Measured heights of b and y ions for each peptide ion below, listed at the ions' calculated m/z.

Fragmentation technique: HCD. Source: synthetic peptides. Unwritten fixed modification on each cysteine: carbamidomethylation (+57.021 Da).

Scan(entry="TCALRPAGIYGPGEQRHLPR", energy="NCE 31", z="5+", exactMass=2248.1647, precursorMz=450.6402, msms=[(175.119, 18.4, "y1"), (262.086, 14.4, "b2"), (272.172, 14.1, "y2"), (301.658, 2.6, "b5^2+"), (333.123, 1.8, "b3"), (363.869, 61.6, "y9^3+"), (382.876, 11.1, "y10^3+"), (385.256, 4.6, "y3"), (385.703, 2.5, "b7^2+"), (403.741, 24.5, "y6^2+"), (414.213, 23.7, "b8^2+"), (437.230, 5.3, "y11^3+"), (468.262, 10.4, "y7^2+"), (470.755, 16.9, "b9^2+"), (496.773, 81.3, "y8^2+"), (522.315, 7.3, "y4"), (545.299, 88.3, "y9^2+"), (552.287, 4.1, "b10^2+"), (573.810, 100.0, "y10^2+"), (580.798, 4.7, "b11^2+"), (601.996, 2.5, "y16^3+"), (602.308, 8.3, "b5"), (639.690, 5.1, "y17^3+"), (655.342, 37.2, "y11^2+"), (663.369, 3.8, "y18^3+"), (770.398, 2.4, "b7"), (827.419, 30.3, "b8"), (940.503, 11.7, "b9")])

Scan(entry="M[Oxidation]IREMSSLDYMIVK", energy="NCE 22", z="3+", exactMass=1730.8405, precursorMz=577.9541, msms=[(147.113, 17.9, "y1"), (246.181, 4.9, "y2"), (327.188, 3.2, "y5^2+"), (339.159, 4.8, "b5^2+"), (359.265, 4.1, "y3"), (382.675, 15.3, "b6^2+"), (384.702, 4.1, "y6^2+"), (426.191, 11.6, "b7^2+"), (441.244, 16.2, "y7^2+"), (482.733, 3.4, "b8^2+"), (484.760, 8.1, "y8^2+"), (490.306, 10.4, "y4"), (528.276, 6.4, "y9^2+"), (540.247, 17.4, "b9^2+"), (546.270, 13.3, "b4"), (621.778, 7.0, "b10^2+"), (653.369, 32.4, "y5"), (677.311, 15.8, "b5"), (736.368, 10.9, "y12^2+"), (764.343, 24.4, "b6"), (768.396, 100.0, "y6"), (792.910, 3.5, "y13^2+"), (851.375, 49.6, "b7"), (881.480, 28.6, "y7"), (964.459, 3.2, "b8"), (968.512, 16.1, "y8"), (1055.544, 6.4, "y9"), (1079.486, 5.0, "b9")])

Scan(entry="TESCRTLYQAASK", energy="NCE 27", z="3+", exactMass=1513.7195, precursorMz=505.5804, msms=[(147.113, 9.2, "y1"), (231.098, 20.8, "b2"), (234.145, 3.4, "y2"), (305.182, 1.6, "y3"), (318.130, 1.5, "b3"), (334.174, 2.0, "y6^2+"), (368.158, 1.7, "b6^2+"), (376.219, 4.0, "y4"), (424.700, 1.1, "b7^2+"), (504.278, 4.0, "y5"), (519.291, 3.1, "y9^2+"), (570.261, 2.1, "b9^2+"), (599.306, 6.8, "y10^2+"), (642.822, 100.0, "y11^2+"), (667.341, 8.4, "y6"), (707.343, 17.6, "y12^2+")])

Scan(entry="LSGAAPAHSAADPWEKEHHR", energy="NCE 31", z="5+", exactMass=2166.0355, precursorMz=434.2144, msms=[(175.119, 26.7, "y1"), (201.123, 16.4, "b2"), (225.122, 3.6, "y3^2+"), (258.145, 5.2, "b3"), (312.178, 15.8, "y2"), (329.182, 5.7, "b4"), (353.691, 9.0, "y5^2+"), (373.521, 24.1, "y8^3+"), (418.212, 8.1, "y6^2+"), (449.237, 15.0, "y3"), (459.222, 2.2, "y11^3+"), (488.232, 2.3, "y12^3+"), (511.252, 21.8, "y7^2+"), (533.919, 16.3, "y13^3+"), (557.598, 3.4, "y14^3+"), (559.778, 100.0, "y8^2+"), (578.279, 15.8, "y4"), (589.948, 26.0, "y15^3+"), (613.628, 10.0, "y16^3+"), (617.292, 5.8, "y9^2+"), (652.810, 4.7, "y10^2+"), (656.314, 6.4, "y18^3+"), (688.329, 7.4, "y11^2+"), (706.374, 13.9, "y5"), (731.845, 15.4, "y12^2+"), (800.374, 4.8, "y13^2+"), (835.417, 12.9, "y6"), (835.893, 3.4, "y14^2+"), (884.419, 5.6, "y15^2+"), (1021.496, 3.6, "y7"), (1118.549, 4.2, "y8")])

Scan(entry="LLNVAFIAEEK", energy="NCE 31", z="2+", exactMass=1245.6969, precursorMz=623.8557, msms=[(147.113, 19.6, "y1"), (227.175, 100.0, "b2"), (276.155, 4.5, "y2"), (341.218, 15.2, "b3"), (476.235, 10.1, "y4"), (589.319, 7.7, "y5"), (736.388, 15.5, "y6"), (807.425, 33.7, "y7"), (906.493, 10.5, "y8"), (1020.536, 30.6, "y9")])

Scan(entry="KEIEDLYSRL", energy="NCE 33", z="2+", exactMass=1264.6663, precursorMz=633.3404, msms=[(132.102, 0.9, "y1"), (258.145, 16.0, "b2"), (288.203, 2.9, "y2"), (371.229, 15.5, "b3"), (375.235, 11.2, "y3"), (500.271, 4.2, "b4"), (538.298, 31.7, "y4"), (567.793, 5.5, "b9^2+"), (569.293, 1.1, "y9^2+"), (615.298, 8.9, "b5"), (651.382, 57.0, "y5"), (728.383, 3.2, "b6"), (766.409, 47.1, "y6"), (891.446, 1.7, "b7"), (895.452, 83.0, "y7"), (978.478, 1.2, "b8"), (1008.536, 100.0, "y8"), (1137.579, 72.9, "y9")])

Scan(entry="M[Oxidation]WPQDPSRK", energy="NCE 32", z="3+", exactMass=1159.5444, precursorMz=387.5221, msms=[(147.113, 28.1, "y1"), (244.153, 100.0, "y4^2+"), (303.214, 4.6, "y2"), (334.122, 12.9, "b2"), (365.696, 1.2, "y6^2+"), (390.246, 62.7, "y3"), (414.222, 23.5, "y7^2+"), (431.175, 4.2, "b3"), (487.299, 93.9, "y4"), (602.326, 15.9, "y5"), (730.384, 12.6, "y6"), (827.437, 3.9, "y7")])

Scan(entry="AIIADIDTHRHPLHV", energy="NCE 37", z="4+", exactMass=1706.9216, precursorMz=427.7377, msms=[(118.086, 4.4, "y1"), (185.128, 40.8, "b2"), (233.145, 1.9, "y4^2+"), (255.145, 100.0, "y2"), (298.213, 0.9, "b3"), (332.854, 1.1, "y8^3+"), (368.229, 7.5, "y3"), (371.197, 0.8, "y9^3+"), (408.891, 1.2, "y10^3+"), (415.223, 2.4, "b11^3+"), (447.574, 1.0, "b12^3+"), (448.254, 4.1, "y7^2+"), (465.282, 22.0, "y4"), (485.269, 2.5, "b13^3+"), (498.778, 14.8, "y8^2+"), (556.291, 10.7, "y9^2+"), (602.341, 3.8, "y5"), (612.833, 11.5, "y10^2+"), (670.347, 13.1, "y11^2+"), (670.857, 9.4, "b12^2+"), (705.865, 16.2, "y12^2+"), (758.442, 7.8, "y6"), (895.501, 4.7, "y7"), (996.549, 3.3, "y8"), (1111.576, 5.4, "y9")])

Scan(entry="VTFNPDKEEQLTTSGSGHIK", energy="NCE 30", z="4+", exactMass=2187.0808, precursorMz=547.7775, msms=[(147.113, 29.3, "y1"), (201.123, 68.0, "b2"), (260.197, 9.2, "y2"), (299.669, 6.0, "y6^2+"), (343.185, 12.9, "y7^2+"), (393.709, 12.1, "y8^2+"), (397.256, 4.6, "y3"), (444.233, 12.8, "y9^2+"), (454.277, 7.6, "y4"), (462.235, 17.5, "b4"), (541.309, 18.4, "y5"), (576.292, 22.2, "y16^3+"), (594.780, 20.3, "b10^2+"), (598.331, 54.5, "y6"), (614.306, 7.0, "y17^3+"), (651.322, 12.1, "b11^2+"), (663.329, 13.9, "y18^3+"), (674.314, 16.1, "b6"), (685.363, 100.0, "y7"), (786.410, 84.9, "y8"), (863.934, 46.3, "y16^2+"), (887.458, 43.3, "y9"), (920.955, 11.9, "y17^2+"), (1000.542, 8.1, "y10")])

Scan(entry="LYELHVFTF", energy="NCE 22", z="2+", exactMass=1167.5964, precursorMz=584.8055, msms=[(166.086, 82.5, "y1"), (267.134, 81.5, "y2"), (277.155, 56.2, "b2"), (378.208, 1.9, "b6^2+"), (406.197, 12.5, "b3"), (414.202, 8.2, "y3"), (446.732, 0.9, "y7^2+"), (451.742, 6.2, "b7^2+"), (502.266, 32.8, "b8^2+"), (513.271, 3.7, "y4"), (519.281, 3.6, "b4"), (528.263, 7.0, "y8^2+"), (650.330, 11.1, "y5"), (656.340, 13.2, "b5"), (755.409, 25.6, "b6"), (763.414, 17.8, "y6"), (892.456, 100.0, "y7"), (902.477, 72.2, "b7"), (1003.525, 64.1, "b8"), (1055.520, 32.3, "y8")])

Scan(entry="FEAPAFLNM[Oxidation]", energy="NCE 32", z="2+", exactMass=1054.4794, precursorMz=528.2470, msms=[(166.053, 100.0, "y1"), (277.118, 58.6, "b2"), (280.096, 47.0, "y2"), (348.155, 16.6, "b3"), (393.180, 22.9, "y3"), (516.245, 12.6, "b5"), (663.314, 18.1, "b6"), (708.339, 14.0, "y6")])

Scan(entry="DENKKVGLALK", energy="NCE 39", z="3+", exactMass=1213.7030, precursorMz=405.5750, msms=[(147.113, 100.0, "y1"), (245.077, 37.7, "b2"), (260.197, 53.2, "y2"), (331.234, 41.6, "y3"), (357.693, 2.2, "b6^2+"), (359.120, 7.9, "b3"), (364.755, 2.1, "y7^2+"), (428.803, 4.0, "y8^2+"), (444.318, 12.3, "y4"), (485.824, 3.9, "y9^2+"), (487.215, 3.5, "b4"), (501.340, 50.2, "y5"), (600.408, 24.5, "y6"), (615.310, 6.2, "b5"), (714.378, 3.8, "b6"), (728.503, 18.4, "y7")])